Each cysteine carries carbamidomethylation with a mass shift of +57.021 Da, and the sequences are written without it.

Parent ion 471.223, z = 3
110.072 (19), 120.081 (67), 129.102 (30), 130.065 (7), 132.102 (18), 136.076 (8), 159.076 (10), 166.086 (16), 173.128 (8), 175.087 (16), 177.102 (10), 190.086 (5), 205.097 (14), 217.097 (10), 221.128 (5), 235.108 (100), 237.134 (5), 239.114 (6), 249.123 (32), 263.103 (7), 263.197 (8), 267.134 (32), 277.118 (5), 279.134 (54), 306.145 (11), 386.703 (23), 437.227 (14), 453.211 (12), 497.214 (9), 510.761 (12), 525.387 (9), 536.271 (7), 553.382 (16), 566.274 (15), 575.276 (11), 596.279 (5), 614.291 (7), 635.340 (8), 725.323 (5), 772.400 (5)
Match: DFEFTHVEKPY (99%)
Mods: none; Intensity explained: 59%; Bonds covered: 7 of 10; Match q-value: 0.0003; Neutral mass: 1410.647 Da; Residues whose order the peaks leave open: D1-F2, E8-K9, P10-Y11
Ion assignments:
110.072 19 immonium H
120.081 67 immonium F
129.102 30 none
130.065 7 none
132.102 18 none
136.076 8 immonium Y
159.076 10 none
166.086 16 none
173.128 8 none
175.087 16 none
177.102 10 none
190.086 5 none
205.097 14 none
217.097 10 none
221.128 5 FT-CO internal
235.108 100 a2+
237.134 5 HV internal
239.114 6 TH internal
249.123 32 FT internal
263.103 7 b2+
263.197 8 none
267.134 32 none
277.118 5 FE internal
279.134 54 y2+
306.145 11 none
386.703 23 y6++
437.227 14 y7++
453.211 12 none
497.214 9 none
510.761 12 y8++
525.387 9 none
536.271 7 y4+
553.382 16 none
566.274 15 y9-H2O++
575.276 11 none
596.279 5 none
614.291 7 none
635.340 8 y5+
725.323 5 none
772.400 5 y6+

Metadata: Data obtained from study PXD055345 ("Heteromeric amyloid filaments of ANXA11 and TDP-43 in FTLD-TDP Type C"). Source species: Homo sapiens. Experimental condition: material: prefrontal cortex, sarkosyl-insoluble filament extract; clinical group: FTLD-TDP type C; extract: sarkosyl-insoluble, chymotrypsin digest; fraction: 3. Protease: chymotrypsin. Spectra from Q Exactive Plus, fragmentation method HCD.